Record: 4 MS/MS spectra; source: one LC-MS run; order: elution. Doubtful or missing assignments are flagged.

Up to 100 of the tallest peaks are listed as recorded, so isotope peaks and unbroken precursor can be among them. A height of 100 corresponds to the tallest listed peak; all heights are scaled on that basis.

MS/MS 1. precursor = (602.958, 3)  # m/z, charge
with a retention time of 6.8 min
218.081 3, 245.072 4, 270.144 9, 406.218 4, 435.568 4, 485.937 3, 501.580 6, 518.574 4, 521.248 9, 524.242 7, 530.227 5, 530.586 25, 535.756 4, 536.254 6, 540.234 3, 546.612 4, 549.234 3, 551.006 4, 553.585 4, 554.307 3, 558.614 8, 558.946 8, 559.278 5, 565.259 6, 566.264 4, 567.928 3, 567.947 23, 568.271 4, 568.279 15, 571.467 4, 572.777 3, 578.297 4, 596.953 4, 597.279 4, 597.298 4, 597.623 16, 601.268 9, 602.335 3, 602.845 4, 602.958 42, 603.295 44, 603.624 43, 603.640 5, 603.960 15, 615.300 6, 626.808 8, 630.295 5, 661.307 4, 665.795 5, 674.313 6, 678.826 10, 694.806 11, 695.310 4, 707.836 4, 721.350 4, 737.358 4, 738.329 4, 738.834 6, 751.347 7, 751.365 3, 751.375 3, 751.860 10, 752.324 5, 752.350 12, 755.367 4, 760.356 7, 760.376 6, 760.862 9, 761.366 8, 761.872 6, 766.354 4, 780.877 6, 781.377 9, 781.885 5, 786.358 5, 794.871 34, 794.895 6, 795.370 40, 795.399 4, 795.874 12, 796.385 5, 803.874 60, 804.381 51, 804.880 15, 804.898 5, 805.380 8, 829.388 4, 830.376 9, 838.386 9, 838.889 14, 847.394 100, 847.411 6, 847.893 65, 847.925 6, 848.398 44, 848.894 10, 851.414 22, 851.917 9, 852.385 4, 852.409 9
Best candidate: LSSYQTNKERHDELS
Match confidence: 98%
Also possible: none in contention
Chemical formula: C75H119N23O29; Monoisotopic mass: 1805.8544 Da; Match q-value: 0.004
Explained peaks: 270.144 -> b3-H2O; 536.254 -> y13+++; 565.259 -> y14+++; 596.953 -> precursor-H2O+++; 597.279 -> precursor-NH3+++; 602.958 -> precursor+++; 603.295 -> precursor+++ 13C; 603.624 -> precursor+++ 13C2; 603.960 -> precursor+++ 13C3; 678.826 -> y11++; 721.350 -> b12-H2O++; 751.347 -> y12-H2O++; 751.860 -> y12-NH3++; 760.356 -> y12++; 760.862 -> y12++ 13C; 761.366 -> y12++ 13C2; 761.872 -> y12++ 13C3; 786.358 -> b13-NH3++; 794.871 -> b13++; 795.370 -> y13-NH3++; 795.874 -> y13-NH3++ 13C; 803.874 -> y13++; 804.381 -> y13++ 13C; 804.880 -> y13++ 13C2; 805.380 -> y13++ 13C3; 838.386 -> y14-H2O++; 838.889 -> y14-NH3++; 847.394 -> y14++; 847.893 -> y14++ 13C; 848.398 -> y14++ 13C2; 848.894 -> y14++ 13C3; 851.414 -> b14++; 851.917 -> b14++ 13C

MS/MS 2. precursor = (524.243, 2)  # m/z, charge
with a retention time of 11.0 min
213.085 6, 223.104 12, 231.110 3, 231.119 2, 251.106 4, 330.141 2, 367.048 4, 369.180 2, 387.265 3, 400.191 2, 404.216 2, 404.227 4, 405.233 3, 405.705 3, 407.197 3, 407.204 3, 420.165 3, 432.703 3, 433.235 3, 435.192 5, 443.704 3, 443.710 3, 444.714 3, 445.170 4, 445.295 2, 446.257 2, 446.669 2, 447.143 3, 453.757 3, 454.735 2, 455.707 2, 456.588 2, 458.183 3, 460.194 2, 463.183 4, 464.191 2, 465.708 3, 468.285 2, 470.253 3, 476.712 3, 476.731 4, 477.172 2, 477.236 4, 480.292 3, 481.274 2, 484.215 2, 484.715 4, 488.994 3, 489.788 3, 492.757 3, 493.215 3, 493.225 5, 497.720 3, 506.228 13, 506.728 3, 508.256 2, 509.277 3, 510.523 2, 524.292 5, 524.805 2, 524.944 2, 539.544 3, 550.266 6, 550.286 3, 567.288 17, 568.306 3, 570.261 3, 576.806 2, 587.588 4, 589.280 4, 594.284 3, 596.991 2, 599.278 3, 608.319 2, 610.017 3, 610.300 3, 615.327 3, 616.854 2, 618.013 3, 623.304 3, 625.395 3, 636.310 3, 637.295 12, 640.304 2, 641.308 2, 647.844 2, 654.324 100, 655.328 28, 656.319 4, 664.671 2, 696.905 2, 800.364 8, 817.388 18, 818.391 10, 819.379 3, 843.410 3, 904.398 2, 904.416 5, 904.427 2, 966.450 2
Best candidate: (+42.01)-TSYSYRQT
Match confidence: 99%
Also possible: none in contention
Chemical formula: C45H66N12O17; Monoisotopic mass: 1046.4669 Da; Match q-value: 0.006
Explained peaks: 213.085 -> b2-H2O; 251.106 -> int. SY; 400.191 -> y6-H2O++; 404.227 -> y3; 407.204 -> int. SYR; 443.704 -> y7-H2O++; 455.707 -> b7-H2O++; 463.183 -> b4-H2O; 464.191 -> b4-H2O 13C; 550.266 -> y4-NH3; 567.288 -> y4; 636.310 -> y5-H2O; 637.295 -> y5-NH3; 654.324 -> y5; 655.328 -> y5 13C; 800.364 -> b6; 817.388 -> y6; 818.391 -> y6 13C; 904.416 -> y7

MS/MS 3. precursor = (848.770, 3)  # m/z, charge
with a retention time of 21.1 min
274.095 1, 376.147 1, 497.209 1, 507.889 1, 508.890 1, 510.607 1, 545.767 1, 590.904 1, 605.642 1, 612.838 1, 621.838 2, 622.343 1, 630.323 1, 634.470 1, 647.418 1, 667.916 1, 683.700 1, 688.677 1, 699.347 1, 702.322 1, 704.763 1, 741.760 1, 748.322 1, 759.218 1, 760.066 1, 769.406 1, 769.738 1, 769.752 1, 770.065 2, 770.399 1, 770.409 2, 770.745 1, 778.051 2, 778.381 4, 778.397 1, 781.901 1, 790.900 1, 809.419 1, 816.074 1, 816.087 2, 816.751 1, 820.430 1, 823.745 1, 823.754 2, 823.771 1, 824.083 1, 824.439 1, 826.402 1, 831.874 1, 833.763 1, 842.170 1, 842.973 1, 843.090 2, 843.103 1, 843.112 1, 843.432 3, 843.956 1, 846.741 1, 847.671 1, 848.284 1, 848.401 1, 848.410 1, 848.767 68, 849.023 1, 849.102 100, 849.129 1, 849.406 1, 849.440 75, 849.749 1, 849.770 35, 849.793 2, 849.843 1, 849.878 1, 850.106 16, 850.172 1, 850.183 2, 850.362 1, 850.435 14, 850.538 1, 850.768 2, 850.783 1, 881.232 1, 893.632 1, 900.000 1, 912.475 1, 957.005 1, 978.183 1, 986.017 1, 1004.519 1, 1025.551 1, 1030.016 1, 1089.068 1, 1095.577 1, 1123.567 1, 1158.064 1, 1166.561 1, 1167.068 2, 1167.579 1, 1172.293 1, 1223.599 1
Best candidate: IVSCAGTYIHVWSINGNPIVSVNT
Match confidence: 35%
Also possible: none in contention
Explained peaks: 778.051 -> y22+++; 778.381 -> y22+++ 13C; 843.090 -> precursor-NH3+++; 843.432 -> precursor-NH3+++ 13C; 848.767 -> precursor+++; 849.102 -> precursor+++ 13C; 849.440 -> precursor+++ 13C2; 849.770 -> precursor+++ 13C3; 957.005 -> y17++; 1004.519 -> b19-H2O++; 1158.064 -> y22-NH3++; 1166.561 -> y22++; 1167.068 -> y22++ 13C; 1167.579 -> y22++ 13C2

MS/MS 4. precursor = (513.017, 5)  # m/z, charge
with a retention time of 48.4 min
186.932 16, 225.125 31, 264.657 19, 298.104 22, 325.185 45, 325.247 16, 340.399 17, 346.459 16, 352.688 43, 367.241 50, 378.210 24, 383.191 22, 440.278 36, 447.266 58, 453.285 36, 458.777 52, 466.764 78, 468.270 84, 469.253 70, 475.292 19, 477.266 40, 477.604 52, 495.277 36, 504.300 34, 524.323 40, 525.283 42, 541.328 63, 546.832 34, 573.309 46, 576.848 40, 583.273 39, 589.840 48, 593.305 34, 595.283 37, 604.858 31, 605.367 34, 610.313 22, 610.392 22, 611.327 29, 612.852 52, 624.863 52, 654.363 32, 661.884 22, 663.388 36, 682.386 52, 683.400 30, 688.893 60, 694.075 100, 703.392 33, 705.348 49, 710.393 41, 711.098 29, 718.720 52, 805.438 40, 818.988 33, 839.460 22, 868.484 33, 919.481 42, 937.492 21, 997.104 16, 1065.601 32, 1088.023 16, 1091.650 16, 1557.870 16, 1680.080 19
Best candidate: unknown

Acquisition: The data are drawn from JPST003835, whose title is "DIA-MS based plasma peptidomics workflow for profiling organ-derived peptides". organism=Mus musculus. Sample details: material: pancreas; extract: endogenous peptide extract. Measurement was carried out with no protease digestion. The instrument used was timsTOF HT.